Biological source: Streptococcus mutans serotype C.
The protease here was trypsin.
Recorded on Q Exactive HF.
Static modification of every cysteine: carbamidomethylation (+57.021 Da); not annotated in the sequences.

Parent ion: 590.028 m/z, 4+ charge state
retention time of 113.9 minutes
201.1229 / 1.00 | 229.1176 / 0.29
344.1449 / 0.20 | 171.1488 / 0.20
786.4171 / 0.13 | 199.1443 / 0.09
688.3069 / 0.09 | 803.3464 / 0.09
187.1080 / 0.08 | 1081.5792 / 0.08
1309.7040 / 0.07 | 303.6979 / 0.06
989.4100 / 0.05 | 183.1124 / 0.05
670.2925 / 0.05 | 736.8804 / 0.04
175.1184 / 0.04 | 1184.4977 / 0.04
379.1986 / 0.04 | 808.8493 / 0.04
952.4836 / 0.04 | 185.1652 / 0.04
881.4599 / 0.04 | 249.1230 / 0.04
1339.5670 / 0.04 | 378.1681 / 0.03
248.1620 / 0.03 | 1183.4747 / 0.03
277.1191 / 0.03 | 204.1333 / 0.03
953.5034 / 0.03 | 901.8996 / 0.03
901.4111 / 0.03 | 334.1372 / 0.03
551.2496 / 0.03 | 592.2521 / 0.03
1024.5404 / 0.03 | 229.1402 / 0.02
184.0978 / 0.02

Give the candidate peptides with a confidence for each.
DIDLVSVFEGVGHWN(deam)HGDMTK - very high

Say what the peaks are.
* 248.1620 = y2
* 379.1986 = y3
* 551.2496 = y5
* 688.3069 = y6
* 803.3464 = y7
* 989.4100 = y8
* 1183.4747 = y10
* 592.2521 = y10^2
* 1339.5670 = y12
* 670.2925 = y12^2
* 901.4111 = y16^2
* 229.1176 = b2
* 344.1449 = b3
* 201.1229 = a2
* 187.1080 = int VS
* 249.1230 = int FE-CO
* 277.1191 = int FE
* 334.1372 = int FEG

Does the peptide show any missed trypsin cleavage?
None were missed.

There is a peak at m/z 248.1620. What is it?
The signal at m/z 248.1620 corresponds to y2, namely the last 2 residues (TK), charge 1+.

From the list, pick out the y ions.
y2, y3, y5, y6, y7, y8, y10, y12 and y16.

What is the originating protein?
Dihydroxy-acid dehydratase (ilvD, Q8DRT7), residues 164 to 184.